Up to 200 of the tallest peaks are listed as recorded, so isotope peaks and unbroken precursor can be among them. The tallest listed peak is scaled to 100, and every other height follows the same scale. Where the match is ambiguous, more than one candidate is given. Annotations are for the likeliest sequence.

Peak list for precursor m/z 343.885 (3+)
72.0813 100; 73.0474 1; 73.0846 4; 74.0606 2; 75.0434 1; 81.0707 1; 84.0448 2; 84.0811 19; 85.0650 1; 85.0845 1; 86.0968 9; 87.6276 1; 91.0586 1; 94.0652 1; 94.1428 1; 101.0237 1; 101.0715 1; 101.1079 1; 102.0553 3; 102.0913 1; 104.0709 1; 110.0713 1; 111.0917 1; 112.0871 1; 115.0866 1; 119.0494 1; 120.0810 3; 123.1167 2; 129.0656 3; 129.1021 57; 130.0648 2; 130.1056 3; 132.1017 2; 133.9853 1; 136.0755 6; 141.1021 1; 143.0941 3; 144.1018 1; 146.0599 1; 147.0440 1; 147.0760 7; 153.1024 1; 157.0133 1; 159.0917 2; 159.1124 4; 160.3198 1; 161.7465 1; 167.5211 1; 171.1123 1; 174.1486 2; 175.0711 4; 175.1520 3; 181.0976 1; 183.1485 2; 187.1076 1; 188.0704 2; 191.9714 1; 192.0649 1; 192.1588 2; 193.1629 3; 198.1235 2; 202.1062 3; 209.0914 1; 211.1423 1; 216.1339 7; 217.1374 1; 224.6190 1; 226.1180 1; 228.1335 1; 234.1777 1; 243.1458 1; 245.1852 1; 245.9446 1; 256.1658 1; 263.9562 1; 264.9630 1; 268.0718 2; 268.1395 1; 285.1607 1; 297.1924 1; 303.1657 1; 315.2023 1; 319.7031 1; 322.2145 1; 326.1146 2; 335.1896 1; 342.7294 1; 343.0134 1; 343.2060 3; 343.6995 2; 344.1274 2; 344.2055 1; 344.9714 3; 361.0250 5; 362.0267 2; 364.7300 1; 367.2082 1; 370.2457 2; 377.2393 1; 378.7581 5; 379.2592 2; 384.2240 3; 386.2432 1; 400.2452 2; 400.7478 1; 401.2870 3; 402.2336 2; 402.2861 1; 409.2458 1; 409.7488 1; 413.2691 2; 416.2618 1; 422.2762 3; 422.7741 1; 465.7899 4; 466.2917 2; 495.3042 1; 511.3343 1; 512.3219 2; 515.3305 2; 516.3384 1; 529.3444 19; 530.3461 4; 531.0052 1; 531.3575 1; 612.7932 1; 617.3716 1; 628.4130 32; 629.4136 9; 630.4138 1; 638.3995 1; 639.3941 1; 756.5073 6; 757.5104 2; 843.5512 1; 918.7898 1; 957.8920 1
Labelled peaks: immonium V 72.0813, immonium V iso1 73.0846, immonium Q-NH3 84.0448, immonium K-NH3 84.0811, immonium K-NH3 iso1 85.0845, immonium L/I 86.0968, immonium Q 101.0715, immonium K 101.1079, immonium R-NH3 112.0871, y_1 132.1017, internal SS-CO 147.0760, a_2 159.1124, internal SS 175.0711, b_2 187.1076, internal SK-H2O 198.1235, internal SK 216.1339, internal SK iso1 217.1374, internal VQ 228.1335, y_2 245.1852, internal SKV-H2O 297.1924, internal SSK 303.1657, internal SKV 315.2023, y_6-NH3++ 370.2457, y_6++ 378.7581, y_6++ iso1 379.2592, b_4-H2O 384.2240, y_3 401.2870, b_4 402.2336, y_7-H2O++ 413.2691, y_7++ 422.2762, y_7++ iso1 422.7741, y_8++ 465.7899, y_8++ iso1 466.2917, y_4-H2O 511.3343, y_4-NH3 512.3219, y_4 529.3444, y_4 iso1 530.3461, y_5 628.4130, y_5 iso1 629.4136, y_5 iso2 630.4138, y_6 756.5073, y_6 iso1 757.5104
Assignment: VSSKVQRLL
Confidence: high
Other possibilities: none
PTMs: none; Molecular formula: C45H84N14O13; Monoisotopic mass: 1028.6342 Da; Intensity explained: 60%; Bond coverage: 8 of 8; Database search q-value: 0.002; Precursor neutral mass: 1028.633 Da

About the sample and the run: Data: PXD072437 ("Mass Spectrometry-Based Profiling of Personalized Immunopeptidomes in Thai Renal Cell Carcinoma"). The sample originates from Homo sapiens. Recorded for this sample: material: kidney tumour tissue; clinical group: renal cell carcinoma; extract: HLA class I immunopeptides (W6/32 immunoprecipitation); fraction: 2. No protease digestion was performed before the peptides were measured. The data come from Q Exactive HF.